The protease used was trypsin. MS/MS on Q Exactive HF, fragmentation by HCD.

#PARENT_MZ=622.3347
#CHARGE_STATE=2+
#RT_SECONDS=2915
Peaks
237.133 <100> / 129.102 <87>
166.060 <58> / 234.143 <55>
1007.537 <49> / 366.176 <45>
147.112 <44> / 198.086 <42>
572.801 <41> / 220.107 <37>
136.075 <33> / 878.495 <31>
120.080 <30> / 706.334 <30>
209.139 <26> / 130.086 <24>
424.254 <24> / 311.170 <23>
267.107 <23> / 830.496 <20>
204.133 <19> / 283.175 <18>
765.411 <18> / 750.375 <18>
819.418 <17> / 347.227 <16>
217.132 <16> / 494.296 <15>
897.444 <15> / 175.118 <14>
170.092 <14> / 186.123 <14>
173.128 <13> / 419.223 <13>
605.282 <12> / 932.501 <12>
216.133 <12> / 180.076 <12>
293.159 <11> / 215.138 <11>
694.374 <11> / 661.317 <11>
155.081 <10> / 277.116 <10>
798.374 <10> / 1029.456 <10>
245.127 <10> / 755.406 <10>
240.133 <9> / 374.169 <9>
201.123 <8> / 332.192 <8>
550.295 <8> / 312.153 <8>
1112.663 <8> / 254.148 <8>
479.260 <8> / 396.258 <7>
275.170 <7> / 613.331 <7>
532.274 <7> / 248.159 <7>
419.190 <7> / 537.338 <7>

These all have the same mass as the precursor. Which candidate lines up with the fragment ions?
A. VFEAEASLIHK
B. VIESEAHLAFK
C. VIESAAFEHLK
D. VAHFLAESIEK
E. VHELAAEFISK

The answer is VHELAAEFISK, option E. Per candidate, the matched b and y ions number 2 for A, 2 for B, 2 for C, 2 for D and 16 for E.

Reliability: 99%
Peak labels: 147.112 y1; 234.143 y2; 347.227 y3; 494.296 y4; 694.374 y6; 765.411 y7; 878.495 y8; 1007.537 y9; 572.801 y10^2; 237.133 b2; 366.176 b3; 479.260 b4; 550.295 b5; 311.170 b6^2; 750.375 b7; 897.444 b8; 129.102 y1-18; 130.086 y1-17; 216.133 y2-18; 209.139 a2; 613.331 precursor-18^2; 173.128 internal-IS-28; 201.123 internal-IS; 267.107 internal-HE; 277.116 internal-EF; 419.190 internal-AAEF; 120.080 imm F